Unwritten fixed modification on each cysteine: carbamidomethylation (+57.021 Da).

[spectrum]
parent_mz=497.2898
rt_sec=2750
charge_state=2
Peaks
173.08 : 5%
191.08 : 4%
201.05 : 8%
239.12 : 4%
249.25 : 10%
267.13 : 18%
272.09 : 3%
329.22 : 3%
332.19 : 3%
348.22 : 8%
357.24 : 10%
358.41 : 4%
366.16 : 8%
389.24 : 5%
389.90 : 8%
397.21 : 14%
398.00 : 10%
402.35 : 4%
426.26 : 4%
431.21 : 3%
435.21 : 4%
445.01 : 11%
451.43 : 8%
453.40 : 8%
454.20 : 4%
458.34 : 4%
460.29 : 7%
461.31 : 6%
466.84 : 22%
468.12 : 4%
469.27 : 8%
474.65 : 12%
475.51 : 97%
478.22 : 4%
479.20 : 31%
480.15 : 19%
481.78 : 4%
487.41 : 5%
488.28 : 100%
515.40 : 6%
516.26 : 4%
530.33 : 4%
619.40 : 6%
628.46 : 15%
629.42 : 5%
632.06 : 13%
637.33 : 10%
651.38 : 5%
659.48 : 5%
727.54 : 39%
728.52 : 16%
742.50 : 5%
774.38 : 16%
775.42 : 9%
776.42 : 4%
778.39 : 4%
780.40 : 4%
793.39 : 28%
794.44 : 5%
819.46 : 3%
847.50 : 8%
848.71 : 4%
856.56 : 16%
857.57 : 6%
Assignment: HEVLGTPIK
Assignment confidence: confident, 99%
Alternative assignments: none found
Formula: C45H76N12O13
Calculated monoisotopic mass: 992.5655 Da
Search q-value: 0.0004
Protein's organism: Myxococcus xanthus
Neutral mass: 992.565 Da
Order taken from the database: P7-I8
Explained peaks:
ion	m/z
a2	239.12
b2-H2O or y5-H2O++	249.25
b2	267.13
b3-H2O	348.22
y3	357.24
y3 M+1	358.41
b3	366.16
y4	458.34
b4	479.20
precursor-H2O++	488.28
y5	515.40
b6-H2O	619.40
y6	628.46
y6 M+1	629.42
b6	637.33
y7	727.54
y7 M+1	728.52
a8	819.46
b8	847.50
y8	856.56
y8 M+1	857.57

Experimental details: Taxonomy: Myxococcus xanthus DK 1622. Experimental condition: strain: DK1622; material: colony cells from interaction zone; medium: CTT agar (1.5%); pairing: wild type with wild type (non-boundary); genotype: wild type. The proteins underwent trypsin digestion. MS instrument: LTQ Orbitrap Velos | fragmentation: CID. Fragment tolerance: 0.5 m/z.